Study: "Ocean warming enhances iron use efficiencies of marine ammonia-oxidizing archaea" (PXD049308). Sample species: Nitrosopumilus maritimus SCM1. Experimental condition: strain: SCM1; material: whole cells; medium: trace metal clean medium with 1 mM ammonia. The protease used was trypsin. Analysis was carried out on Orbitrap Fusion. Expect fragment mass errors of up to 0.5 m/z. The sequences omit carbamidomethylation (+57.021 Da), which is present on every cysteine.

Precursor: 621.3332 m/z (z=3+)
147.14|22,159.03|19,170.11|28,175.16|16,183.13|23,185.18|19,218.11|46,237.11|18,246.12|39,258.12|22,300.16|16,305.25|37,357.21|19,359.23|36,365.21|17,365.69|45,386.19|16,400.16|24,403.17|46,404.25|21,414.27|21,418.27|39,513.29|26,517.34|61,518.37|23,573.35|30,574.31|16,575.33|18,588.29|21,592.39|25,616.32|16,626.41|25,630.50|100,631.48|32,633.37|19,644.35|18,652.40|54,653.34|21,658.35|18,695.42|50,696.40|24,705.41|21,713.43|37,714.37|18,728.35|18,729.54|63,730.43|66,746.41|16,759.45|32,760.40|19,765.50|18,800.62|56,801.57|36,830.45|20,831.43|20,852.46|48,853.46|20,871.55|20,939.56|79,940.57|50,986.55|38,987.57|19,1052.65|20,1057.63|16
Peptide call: HDFLISPISSLNSLYR
Match confidence: 99%
Modified residues: none
Calculated mass: 1860.9734 Da
Mass error: +2.3 ppm
Matched intensity: 29%
Source protein: Uncharacterized protein (Nmar_0612, A9A379)
Position in protein: 233-248
Protein's organism: Nitrosopumilus maritimus
Order not shown by the fragments: H1-F3, N12-Y15
Marked peaks: 175.16 y1 +R, 652.40 y5, 765.50 y6 +L, 852.46 y7 +S, 939.56 y8 +S, 1052.65 y9 +I, 575.33 y10²⁺ +P, 400.16 b3 +HDF, 513.29 b4 +L, 626.41 b5 +I, 713.43 b6 +S, 357.21 b6²⁺, 695.42 b6-H2O, 653.34 y5 M+1, 696.40 b6-H2O M+1, 714.37 b6 M+1, 853.46 y7 M+1, 940.57 y8 M+1